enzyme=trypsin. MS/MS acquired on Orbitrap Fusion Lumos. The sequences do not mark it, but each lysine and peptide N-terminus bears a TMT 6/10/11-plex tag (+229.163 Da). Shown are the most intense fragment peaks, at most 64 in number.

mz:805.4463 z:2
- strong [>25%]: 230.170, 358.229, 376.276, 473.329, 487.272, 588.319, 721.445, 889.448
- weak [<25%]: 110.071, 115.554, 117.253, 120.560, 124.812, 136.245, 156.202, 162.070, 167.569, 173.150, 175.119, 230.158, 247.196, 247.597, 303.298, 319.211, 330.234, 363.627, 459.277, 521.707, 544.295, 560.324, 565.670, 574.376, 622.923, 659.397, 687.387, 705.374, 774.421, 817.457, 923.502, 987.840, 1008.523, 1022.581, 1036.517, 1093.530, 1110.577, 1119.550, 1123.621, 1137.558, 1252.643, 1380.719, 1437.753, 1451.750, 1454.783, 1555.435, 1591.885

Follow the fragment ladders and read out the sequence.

Given a precursor m/z of 805.4463 and a charge of 2+, the neutral mass equals 1608.878 Da.

y ions in order from the C-terminus, measured from water plus a proton (19.018):
y1 376.276: +357.258 = K(+229.16)
y2 473.329: +97.053 = P
y3 574.376: +101.047 = T
y4 721.445: +147.069 = F
y6 923.502: +202.057 = possibly D + S (order not shown)
y7 1022.581: +99.079 = V
y8 1123.621: +101.040 = T
Spacing between the final y ion and MH+: 486.26 = possibly A + W, or E + Q, after taking off the terminal +229.16 (order not shown)

b ladder as read from the N-terminus, with a proton (1.007) as the base:
b1 358.229: +357.222 = Q with the terminal +229.16
b2 487.272: +129.043 = E
b3 588.319: +101.047 = T
b4 687.387: +99.068 = V
b5 774.421: +87.034 = S
b6 889.448: +115.027 = D
b7 1036.517: +147.069 = F
b8 1137.558: +101.041 = T
Spacing between the final b ion and MH+ minus water: 454.32 = possibly K(+229.16) + P (order not shown)

For the matched peptide, QETVSDFTPK, the calculated mass is 1608.876 Da.

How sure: 99%
Fragment annotation: 230.170 [intact tag], 330.234 [a1+], 358.229 [b1+], 376.276 [y1+], 459.277 [a2+], 473.329 [y2+], 487.272 [b2+], 560.324 [a3+], 574.376 [y3+], 588.319 [b3+], 659.397 [a4+], 687.387 [b4+], 721.445 [y4+], 774.421 [b5+], 889.448 [b6+], 923.502 [y6+], 1008.523 [a7+], 1022.581 [y7+], 1036.517 [b7+], 1119.550 [b8-H2O+], 1123.621 [y8+], 1137.558 [b8+]